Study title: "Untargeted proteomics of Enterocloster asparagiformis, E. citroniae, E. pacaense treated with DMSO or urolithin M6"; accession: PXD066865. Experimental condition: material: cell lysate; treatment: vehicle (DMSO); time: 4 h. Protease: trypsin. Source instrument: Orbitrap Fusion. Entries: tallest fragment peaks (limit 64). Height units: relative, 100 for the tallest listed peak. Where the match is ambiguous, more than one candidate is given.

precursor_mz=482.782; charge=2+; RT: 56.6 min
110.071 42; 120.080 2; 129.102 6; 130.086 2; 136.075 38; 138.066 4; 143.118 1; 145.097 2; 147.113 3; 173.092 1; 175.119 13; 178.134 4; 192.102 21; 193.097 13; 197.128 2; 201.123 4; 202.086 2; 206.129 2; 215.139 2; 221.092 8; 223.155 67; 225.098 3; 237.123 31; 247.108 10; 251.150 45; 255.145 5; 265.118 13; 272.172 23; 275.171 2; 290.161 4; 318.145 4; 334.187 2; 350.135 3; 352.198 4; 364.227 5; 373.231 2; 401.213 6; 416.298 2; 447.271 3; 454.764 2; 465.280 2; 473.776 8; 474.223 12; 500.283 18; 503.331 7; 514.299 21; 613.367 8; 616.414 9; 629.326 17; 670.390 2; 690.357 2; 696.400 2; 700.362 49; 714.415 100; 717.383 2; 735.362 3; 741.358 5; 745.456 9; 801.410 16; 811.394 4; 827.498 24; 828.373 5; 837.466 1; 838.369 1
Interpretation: HITIPVER - 0.99
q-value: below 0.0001
Order not shown by the fragments: P5-E7
Ions assigned:
714.415: y6+
223.155: a2+
251.150: b2+
110.071: imm. H
827.498: y7+
500.283: y4+
175.119: y1+
613.367: y5+
473.776: p-H2O++
352.198: b3+
447.271: b4-H2O+
465.280: b4+
215.139: internal IT
696.400: y6-H2O+
334.187: b3-H2O+
197.128: internal PV
Likely interfering peptide: YTADLEPR (2+), giving b2+ 265.118, y2+ 272.172, y3+ 401.213, y4+ 514.299, y5+ 629.326, y6+ 700.362, y7+ 801.410